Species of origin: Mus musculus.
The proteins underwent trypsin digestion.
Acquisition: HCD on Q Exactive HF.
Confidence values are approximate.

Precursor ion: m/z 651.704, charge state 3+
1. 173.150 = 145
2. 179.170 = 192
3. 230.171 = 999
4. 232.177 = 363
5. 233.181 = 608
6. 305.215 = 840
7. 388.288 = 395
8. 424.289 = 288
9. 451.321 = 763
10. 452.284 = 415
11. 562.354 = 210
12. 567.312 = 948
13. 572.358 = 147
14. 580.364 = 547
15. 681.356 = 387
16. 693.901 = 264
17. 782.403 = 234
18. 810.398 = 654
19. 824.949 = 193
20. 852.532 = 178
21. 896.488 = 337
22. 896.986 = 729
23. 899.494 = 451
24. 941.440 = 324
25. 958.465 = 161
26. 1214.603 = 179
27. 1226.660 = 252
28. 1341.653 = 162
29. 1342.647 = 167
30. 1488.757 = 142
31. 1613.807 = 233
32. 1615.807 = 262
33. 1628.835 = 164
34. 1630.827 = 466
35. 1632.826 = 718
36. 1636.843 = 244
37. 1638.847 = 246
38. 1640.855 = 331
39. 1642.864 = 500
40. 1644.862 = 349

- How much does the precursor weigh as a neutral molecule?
  Subtract 1.00728 from the m/z and multiply the result by 3: 1952.090 Da.

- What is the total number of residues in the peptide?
  Length: 8 residues.

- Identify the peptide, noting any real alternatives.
  1) [TMTpro]-FDNEMK[TMTpro]EK[TMTpro] (confidence 0.99)

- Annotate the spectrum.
  y1 (451.321), y2 (580.364), y4++ (572.358), y6++ (693.901), b1 (452.284), b2 (567.312), b3 (681.356), b4 (810.398), b5 (941.440), y2-H2O (562.354), a1 (424.289), a4 (782.403), whole tag (305.215)

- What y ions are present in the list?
  y1, y2, y4 and y6.